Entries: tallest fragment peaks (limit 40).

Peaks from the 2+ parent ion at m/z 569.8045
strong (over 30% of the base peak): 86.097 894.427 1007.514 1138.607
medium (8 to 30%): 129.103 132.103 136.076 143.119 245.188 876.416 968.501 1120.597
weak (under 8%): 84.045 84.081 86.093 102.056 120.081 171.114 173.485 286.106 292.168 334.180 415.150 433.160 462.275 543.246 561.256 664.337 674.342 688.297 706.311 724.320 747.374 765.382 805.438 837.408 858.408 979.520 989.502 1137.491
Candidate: GLYKSDTELL, 99%
Molecular formula: C51H83N11O18
Precursor error: +2.4 ppm
Matched intensity: 87%
Bonds covered: 7 of 9
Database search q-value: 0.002
Taxon: Homo sapiens
Annotated peaks:
- 84.045: imm(E-H2O)
- 84.081: imm(K-NH3)
- 86.097: imm(L/I)
- 102.056: imm(E)
- 132.103: y(1)+
- 136.076: imm(Y)
- 143.119: a(2)+
- 171.114: b(2)+
- 245.188: y(2)+
- 292.168: YK internal
- 334.180: b(3)+
- 433.160: SDTE internal
- 462.275: b(4)+
- 664.337: b(6)+
- 747.374: b(7)-H2O+
- 765.382: b(7)+
- 805.438: y(7)+
- 876.416: b(8)-H2O+
- 894.427: b(8)+
- 968.501: y(8)+
- 979.520: a(9)+
- 989.502: b(9)-H2O+
- 1007.514: b(9)+
- 1138.607: p+

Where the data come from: The sample material stems from Homo sapiens. The sample: run type: fraction series; strain: SK-N-MC expressing HLA-A*02:01; material: cells; health: Ewing sarcoma; treatment: untreated; extract: HLA class I peptides (bb7.2 immunoprecipitation); fraction: 1. Peptides analyzed as is, no protease digest. What were the spectra measured on? Orbitrap Fusion.